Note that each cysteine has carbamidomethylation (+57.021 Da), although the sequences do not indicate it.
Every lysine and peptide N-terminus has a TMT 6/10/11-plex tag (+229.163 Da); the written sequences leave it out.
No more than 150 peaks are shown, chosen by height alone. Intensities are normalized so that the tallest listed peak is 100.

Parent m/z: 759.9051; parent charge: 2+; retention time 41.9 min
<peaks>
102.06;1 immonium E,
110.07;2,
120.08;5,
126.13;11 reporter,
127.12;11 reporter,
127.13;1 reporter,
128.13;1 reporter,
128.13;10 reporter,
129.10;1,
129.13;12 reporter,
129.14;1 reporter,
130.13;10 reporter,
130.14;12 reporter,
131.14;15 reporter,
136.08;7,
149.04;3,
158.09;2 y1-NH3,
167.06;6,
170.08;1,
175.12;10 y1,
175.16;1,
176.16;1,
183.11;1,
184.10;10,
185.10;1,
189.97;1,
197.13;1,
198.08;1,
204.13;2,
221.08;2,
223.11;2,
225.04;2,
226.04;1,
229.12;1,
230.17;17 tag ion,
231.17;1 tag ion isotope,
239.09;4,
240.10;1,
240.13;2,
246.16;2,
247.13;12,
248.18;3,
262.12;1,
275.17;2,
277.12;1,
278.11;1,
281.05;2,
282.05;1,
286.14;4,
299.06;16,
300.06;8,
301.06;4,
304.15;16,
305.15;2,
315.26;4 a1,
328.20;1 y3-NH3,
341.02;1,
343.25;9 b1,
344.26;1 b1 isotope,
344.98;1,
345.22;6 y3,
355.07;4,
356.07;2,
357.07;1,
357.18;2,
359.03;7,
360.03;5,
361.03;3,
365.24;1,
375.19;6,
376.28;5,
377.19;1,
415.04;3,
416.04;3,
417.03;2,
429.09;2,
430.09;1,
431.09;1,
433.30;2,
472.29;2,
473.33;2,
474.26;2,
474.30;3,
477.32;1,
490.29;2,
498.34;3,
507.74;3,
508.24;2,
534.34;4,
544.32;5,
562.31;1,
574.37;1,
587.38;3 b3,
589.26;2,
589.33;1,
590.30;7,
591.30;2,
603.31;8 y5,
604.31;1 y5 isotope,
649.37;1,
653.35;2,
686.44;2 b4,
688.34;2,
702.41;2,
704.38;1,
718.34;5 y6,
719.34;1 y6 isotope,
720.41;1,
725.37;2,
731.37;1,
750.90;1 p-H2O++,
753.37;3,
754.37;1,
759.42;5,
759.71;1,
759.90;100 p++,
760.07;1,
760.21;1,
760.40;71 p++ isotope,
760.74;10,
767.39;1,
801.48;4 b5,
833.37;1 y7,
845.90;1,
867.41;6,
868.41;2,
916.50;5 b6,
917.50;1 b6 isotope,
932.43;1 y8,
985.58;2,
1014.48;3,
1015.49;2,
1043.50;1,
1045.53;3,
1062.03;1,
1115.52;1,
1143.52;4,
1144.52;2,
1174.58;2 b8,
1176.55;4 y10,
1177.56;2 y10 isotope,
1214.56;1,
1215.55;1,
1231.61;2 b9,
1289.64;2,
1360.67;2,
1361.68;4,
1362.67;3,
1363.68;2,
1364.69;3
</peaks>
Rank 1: LMLVDDEEGIR - 99%
PTMs: only the fixed ones
Elemental formula: C62[13C]4H112N15[15N]O22S
Calculated mass: 1517.7962 Da
Share of listed intensity explained: 53%
Backbone bonds with an ion: 8 of 10
Stretches of unproven order: M2-L3

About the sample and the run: Source species: Oceanidesulfovibrio marinus. Sample conditions: run type: fraction series; strain: CS1; material: cells. Protease used: trypsin. Precursors were fragmented using HCD; instrument: Q Exactive Plus.